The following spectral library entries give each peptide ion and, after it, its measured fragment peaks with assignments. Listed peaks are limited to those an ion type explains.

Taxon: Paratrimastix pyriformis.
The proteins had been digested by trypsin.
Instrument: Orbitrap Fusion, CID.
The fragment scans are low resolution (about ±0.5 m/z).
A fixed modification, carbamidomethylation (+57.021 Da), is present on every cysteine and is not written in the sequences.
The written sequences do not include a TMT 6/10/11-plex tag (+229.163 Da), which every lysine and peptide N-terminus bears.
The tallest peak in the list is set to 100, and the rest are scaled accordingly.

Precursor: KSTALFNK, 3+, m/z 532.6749
(376.23, 37) = y1
(388.17, 36) = b3++
(423.81, 68) = b4++
(473.28, 19) = y2-NH3
(480.34, 100) = b5++
(490.22, 46) = y2
(505.50, 15) = y7++
(526.82, 61) = prec-H2O+++
(553.94, 30) = b6++
(637.32, 50) = y3
(638.49, 19) = y3 iso1
(750.35, 19) = y4
How sure: 0.99

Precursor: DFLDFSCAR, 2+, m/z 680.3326
(345.22, 13) = b1
(389.13, 2) = y3-NH3
(406.20, 2) = y3
(464.29, 3) = a2
(492.27, 7) = b2
(605.33, 9) = b3
(622.35, 4) = y5-H2O
(640.21, 93) = y5
(641.32, 5) = y5 iso1
(671.52, 18) = prec-H2O++
(720.45, 100) = b4
(755.33, 7) = y6
(867.41, 6) = b5
(868.38, 9) = y7
(936.43, 2) = b6-H2O
(954.43, 7) = b6
(1015.53, 16) = y8
(1114.55, 4) = b7
(1185.68, 7) = b8
(1186.64, 1) = b8 iso1
How sure: 0.99

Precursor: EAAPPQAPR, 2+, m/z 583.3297
(175.09, 3) = y1
(326.22, 6) = y3-NH3
(331.30, 15) = a1
(343.34, 4) = y3
(359.28, 34) = b1
(402.35, 7) = a2
(430.23, 36) = b2
(473.30, 11) = a3
(501.28, 100) = b3
(502.17, 8) = b3 iso1
(551.28, 10) = y5-NH3
(574.50, 43) = prec-H2O++
(598.36, 8) = b4
(665.37, 93) = y6
(666.26, 6) = y6 iso1
(736.41, 27) = y7
(807.43, 56) = y8
(823.42, 18) = b6
(894.54, 32) = b7
How sure: 0.99